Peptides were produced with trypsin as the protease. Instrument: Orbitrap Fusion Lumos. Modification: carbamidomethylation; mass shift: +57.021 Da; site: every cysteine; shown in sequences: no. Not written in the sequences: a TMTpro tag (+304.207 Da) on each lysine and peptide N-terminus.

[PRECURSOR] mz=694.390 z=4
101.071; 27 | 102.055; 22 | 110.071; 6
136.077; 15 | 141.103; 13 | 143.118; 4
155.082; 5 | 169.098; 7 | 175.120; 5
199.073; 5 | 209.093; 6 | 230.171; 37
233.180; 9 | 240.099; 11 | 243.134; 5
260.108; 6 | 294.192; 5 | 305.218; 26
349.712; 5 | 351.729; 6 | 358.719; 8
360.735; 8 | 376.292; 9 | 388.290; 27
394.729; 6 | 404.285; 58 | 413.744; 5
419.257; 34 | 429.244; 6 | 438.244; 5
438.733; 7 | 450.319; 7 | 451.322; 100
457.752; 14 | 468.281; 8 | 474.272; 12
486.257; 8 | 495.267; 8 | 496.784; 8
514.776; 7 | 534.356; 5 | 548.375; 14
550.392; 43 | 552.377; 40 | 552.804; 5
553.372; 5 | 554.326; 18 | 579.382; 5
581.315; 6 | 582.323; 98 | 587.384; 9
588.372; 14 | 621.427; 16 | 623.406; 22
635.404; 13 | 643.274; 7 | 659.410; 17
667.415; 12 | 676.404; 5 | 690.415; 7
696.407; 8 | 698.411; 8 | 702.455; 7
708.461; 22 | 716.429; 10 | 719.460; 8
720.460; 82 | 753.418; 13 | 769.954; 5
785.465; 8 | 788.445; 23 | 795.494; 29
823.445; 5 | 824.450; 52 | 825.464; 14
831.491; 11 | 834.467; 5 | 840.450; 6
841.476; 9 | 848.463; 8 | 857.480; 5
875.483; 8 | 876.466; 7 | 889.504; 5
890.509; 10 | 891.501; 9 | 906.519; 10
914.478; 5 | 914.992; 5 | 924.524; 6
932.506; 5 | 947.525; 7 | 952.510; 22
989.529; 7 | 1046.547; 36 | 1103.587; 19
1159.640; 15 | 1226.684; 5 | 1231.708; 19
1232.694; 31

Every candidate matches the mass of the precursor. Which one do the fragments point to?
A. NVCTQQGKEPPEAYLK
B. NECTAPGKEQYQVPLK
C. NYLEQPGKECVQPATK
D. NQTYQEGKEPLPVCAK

Best fit: C
The counts of b and y ions that match are 2 for A, 2 for B, 12 for C and 2 for D.

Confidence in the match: almost certain
Labelled peaks:
y1	451.322
y2	552.377
y3	623.406
y4	720.460
y4^2+	360.735
b1	419.257
b2	582.323
b4	824.450
b5	952.510
b8^2+	769.954
b9^2+	834.467
b10^2+	914.478
y2-18	534.356
y4-18	702.455
y4-18^2+	351.729
y5-17	831.491
b9-18^2+	825.464
b14-17^2+	1103.587
a2	554.326
a3	667.415
internal PGK	587.384
internal PGKE	716.429
imm. Q	101.071
imm. E	102.055
imm. Y	136.077
whole tag	305.218
Further peaks fit a co-eluting peptide: VPSAESGGGLQSSAVK/3 at m/z 694.73, with y2 550.392, b3 588.372, y3 621.427, b4 659.410, y4 708.461, b5 788.445, y5 795.494, b6 875.483, b7 932.506, b8 989.529, b9 1046.547